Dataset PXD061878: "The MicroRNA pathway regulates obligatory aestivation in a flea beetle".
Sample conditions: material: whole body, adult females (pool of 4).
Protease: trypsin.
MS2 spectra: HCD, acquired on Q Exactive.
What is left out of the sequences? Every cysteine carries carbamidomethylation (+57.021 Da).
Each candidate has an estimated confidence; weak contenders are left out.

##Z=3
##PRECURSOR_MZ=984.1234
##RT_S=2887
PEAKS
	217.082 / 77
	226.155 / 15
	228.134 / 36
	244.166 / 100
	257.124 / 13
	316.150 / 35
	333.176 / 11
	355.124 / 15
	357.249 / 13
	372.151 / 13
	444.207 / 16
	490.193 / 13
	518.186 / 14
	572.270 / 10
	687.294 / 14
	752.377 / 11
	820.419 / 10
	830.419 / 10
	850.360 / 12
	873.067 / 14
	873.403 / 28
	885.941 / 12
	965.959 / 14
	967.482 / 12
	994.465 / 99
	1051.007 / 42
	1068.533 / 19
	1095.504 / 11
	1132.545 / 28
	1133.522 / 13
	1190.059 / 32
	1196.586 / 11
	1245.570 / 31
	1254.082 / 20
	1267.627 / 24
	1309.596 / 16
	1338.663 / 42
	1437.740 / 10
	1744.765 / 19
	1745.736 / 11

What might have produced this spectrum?
SEVQQDYIGCMTTVAAQTHDTQEIPK [0.99]

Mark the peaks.
- b2, 217.082
- y2-18, 226.155
- VQ internal, 228.134
- y2, 244.166
- QQ internal, 257.124
- b3, 316.150
- y3, 357.249
- QQD internal, 372.151
- b4, 444.207
- b5, 572.270
- b6, 687.294
- y15^2+, 820.419
- y7, 830.419
- b7, 850.360
- y16^2+, 885.941
- y17^2+, 965.959
- y8, 967.482
- y18^2+, 994.465
- y19^2+, 1051.007
- y9, 1068.533
- y20^2+, 1132.545
- y21^2+, 1190.059
- y10, 1196.586
- y22-17^2+, 1245.570
- y22^2+, 1254.082
- y11, 1267.627
- y23-17^2+, 1309.596
- y12, 1338.663
- y13, 1437.740

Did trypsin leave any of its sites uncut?
None.

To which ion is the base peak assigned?
Ion: y2. m/z: 244.166. Corresponds to the last 2 residues (PK), charge 1+.